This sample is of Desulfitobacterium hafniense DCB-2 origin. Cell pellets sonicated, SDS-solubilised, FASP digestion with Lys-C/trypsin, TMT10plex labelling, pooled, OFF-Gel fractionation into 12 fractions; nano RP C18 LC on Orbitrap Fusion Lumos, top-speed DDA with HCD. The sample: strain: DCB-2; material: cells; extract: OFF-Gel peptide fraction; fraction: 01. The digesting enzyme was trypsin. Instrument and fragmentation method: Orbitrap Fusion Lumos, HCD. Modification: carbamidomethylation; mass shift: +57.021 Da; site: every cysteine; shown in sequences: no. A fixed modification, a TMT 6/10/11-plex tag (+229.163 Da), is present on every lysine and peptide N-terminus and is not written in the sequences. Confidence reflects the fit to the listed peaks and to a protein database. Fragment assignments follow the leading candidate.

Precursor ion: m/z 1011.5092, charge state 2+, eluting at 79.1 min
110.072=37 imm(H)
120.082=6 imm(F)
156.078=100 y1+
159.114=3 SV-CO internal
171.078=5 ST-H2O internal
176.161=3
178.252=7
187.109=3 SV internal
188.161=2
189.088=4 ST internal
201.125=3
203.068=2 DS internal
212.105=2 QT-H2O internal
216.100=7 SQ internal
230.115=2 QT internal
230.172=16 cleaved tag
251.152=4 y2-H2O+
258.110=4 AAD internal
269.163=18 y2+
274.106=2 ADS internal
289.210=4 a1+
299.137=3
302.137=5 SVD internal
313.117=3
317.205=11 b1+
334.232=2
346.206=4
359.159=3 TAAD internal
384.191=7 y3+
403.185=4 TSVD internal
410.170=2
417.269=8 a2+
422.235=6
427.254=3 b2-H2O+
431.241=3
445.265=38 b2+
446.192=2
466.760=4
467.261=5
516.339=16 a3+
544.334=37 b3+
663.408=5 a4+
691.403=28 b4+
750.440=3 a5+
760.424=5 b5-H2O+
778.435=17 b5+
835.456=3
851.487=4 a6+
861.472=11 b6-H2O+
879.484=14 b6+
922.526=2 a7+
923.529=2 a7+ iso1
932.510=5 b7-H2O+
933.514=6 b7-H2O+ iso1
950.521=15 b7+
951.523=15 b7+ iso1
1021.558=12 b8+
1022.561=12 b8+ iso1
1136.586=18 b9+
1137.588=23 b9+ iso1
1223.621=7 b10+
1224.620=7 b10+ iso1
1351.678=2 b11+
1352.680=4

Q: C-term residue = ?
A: That is histidine (H).

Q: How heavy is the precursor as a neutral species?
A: 2021.004 Da; that is (m/z − 1.00728) times 2.

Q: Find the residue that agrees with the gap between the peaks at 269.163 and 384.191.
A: Gap: 115.028 | Match: aspartate (D) | Residue mass: 115.027

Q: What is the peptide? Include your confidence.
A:
#1 SQVFSTAADSQTSVDIH - 99%

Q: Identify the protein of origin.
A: Chaperone protein DnaK (dnaK, B8FUN4), residues 394 to 410.

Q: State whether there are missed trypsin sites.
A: None present.

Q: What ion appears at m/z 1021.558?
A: The peak at m/z 1021.558 is the ion b8+, which here means the first 8 residues (SQVFSTAA), charge 1+.